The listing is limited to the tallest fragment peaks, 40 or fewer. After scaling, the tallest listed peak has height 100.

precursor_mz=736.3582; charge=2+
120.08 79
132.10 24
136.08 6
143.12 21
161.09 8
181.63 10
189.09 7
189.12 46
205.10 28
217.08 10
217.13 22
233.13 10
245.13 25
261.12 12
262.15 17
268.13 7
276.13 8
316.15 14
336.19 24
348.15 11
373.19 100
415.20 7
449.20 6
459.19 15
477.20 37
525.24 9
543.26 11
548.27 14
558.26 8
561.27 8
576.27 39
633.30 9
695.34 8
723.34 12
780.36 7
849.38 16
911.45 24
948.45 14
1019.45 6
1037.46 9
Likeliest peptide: STPFQPYSEVFGI (prob. 0.50); or STPFQPYSEVFGL (prob. 0.50)
Precursor neutral mass: 1470.702 Da
Fragment ions (first sequence): 373.19 int(PFQ); 120.08 immonium F; 189.12 y2; 576.27 int(PYSEV); 477.20 int(PYSE); 336.19 y3; 911.45 y8; 132.10 y1; 316.15 int(SEV); 723.34 int(PYSEVF); 543.26 b5-H2O; 348.15 int(PYS); 633.30 int(PFQPY); 1037.46 b9; 561.27 b5; 161.09 a2; 268.13 b3-H2O; 189.09 b2; 415.20 b4-H2O; 1019.45 b9-H2O; 136.08 immonium Y

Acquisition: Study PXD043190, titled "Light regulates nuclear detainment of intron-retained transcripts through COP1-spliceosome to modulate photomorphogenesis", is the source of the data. The sample derives from Arabidopsis thaliana. Sample details: genotype: DCS1 overexpression (YFP tag); treatment: immunoprecipitation bait DCS1 (YFP tag). The sample was digested using trypsin. Peptides were fragmented with HCD and the spectra were recorded on Orbitrap Fusion.